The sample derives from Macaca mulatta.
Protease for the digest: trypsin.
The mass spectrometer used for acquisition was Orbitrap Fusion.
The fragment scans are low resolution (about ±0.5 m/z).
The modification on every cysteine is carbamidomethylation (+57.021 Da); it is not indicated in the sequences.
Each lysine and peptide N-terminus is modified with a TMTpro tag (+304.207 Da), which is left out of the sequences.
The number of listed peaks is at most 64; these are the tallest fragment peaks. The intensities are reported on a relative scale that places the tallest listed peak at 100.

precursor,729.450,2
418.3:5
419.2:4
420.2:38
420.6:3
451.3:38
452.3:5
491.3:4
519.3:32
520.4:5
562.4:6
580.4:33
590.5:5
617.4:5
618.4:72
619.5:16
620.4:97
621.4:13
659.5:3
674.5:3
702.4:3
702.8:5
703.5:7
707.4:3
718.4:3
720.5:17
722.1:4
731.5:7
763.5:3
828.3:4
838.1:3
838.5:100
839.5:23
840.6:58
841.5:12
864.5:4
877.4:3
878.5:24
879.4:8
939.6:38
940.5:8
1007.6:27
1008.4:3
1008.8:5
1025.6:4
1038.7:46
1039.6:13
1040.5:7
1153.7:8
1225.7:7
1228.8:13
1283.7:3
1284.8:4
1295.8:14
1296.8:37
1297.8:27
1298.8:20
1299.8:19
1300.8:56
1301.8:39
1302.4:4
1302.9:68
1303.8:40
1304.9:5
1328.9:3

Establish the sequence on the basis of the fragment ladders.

For the precursor at m/z 729.450 in charge state 2+, the neutral mass is 1456.885 Da.

y-ion series, C-terminus onward, starting at 19.018 (water plus a proton):
y1 451.3: +432.3 = K(+304.21)
y2 580.4: +129.1 = E
y4 840.6: +260.2 = possibly E + M, or F + L/I, or L/I + M(+15.99), or P + Y
y5 939.6: +99.0 = V
y6 1038.7: +99.1 = V
Gap between the last y ion and the whole peptide (MH+): 419.2 = D with the terminal +304.21

b-ion series, N-terminus onward, starting at 1.007 (a proton):
b1 420.2: +419.2 = D with the terminal +304.21
b2 519.3: +99.1 = V
b3 618.4: +99.1 = V
b4 731.5: +113.1 = L/I
b5 878.5: +147.0 = F
b6 1007.6: +129.1 = E
Remaining mass between the last b ion and MH+ - H2O: 432.3 = K(+304.21)

The peptide that matches is DVVLFEK, with a calculated mass of 1456.879 Da. The mass differences alone cannot distinguish L from I.

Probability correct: 0.99
Matched peaks: 420.2 -> b1, 451.3 -> y1, 452.3 -> y1 isotope, 491.3 -> a2, 519.3 -> b2, 520.4 -> b2 isotope, 562.4 -> y2-H2O, 580.4 -> y2, 590.5 -> a3, 618.4 -> b3, 619.5 -> b3 isotope, 703.5 -> a4, 720.5 -> precursor-H2O++, 731.5 -> b4, 840.6 -> y4, 841.5 -> y4 isotope, 878.5 -> b5, 879.4 -> b5 isotope, 939.6 -> y5, 940.5 -> y5 isotope, 1007.6 -> b6, 1038.7 -> y6, 1039.6 -> y6 isotope